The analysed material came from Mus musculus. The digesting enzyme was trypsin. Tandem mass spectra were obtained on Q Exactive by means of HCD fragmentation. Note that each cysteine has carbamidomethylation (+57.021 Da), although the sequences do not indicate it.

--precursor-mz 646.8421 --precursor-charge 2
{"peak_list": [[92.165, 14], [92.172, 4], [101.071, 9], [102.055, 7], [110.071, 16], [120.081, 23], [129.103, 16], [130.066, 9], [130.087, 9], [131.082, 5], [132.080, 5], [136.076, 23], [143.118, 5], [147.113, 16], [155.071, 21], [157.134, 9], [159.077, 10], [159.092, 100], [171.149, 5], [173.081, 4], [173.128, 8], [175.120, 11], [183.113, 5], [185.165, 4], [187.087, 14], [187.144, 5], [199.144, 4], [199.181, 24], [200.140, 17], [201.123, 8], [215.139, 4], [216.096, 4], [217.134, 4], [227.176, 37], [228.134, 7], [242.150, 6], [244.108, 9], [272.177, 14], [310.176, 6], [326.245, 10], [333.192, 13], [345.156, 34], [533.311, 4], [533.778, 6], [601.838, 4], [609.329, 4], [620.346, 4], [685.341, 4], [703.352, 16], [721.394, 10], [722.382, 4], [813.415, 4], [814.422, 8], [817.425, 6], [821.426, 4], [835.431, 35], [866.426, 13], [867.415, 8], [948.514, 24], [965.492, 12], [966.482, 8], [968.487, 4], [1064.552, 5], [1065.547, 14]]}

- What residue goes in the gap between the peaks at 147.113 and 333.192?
  With a residue mass of 186.079, tryptophan (W) matches the gap of 186.079.

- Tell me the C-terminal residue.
  Lysine [K].

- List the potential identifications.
  TGWINTSSIWK
ID confidence: 99%
Next best: n/a

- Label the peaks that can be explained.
  159.092 [W immonium], 835.431 [y7], 345.156 [b3], 948.514 [y8], 147.113 [y1], 129.103 [y1-H2O], 333.192 [y2], 159.077 [b2], 721.394 [y6], 130.087 [y1-NH3], 817.425 [y7-H2O], 131.082 [a2], 533.311 [y4], 620.346 [y5]

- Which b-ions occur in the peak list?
  b2 and b3.

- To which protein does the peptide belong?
  Isoleucine--tRNA ligase, mitochondrial (Iars2, Q8BIJ6), residues 861 to 871.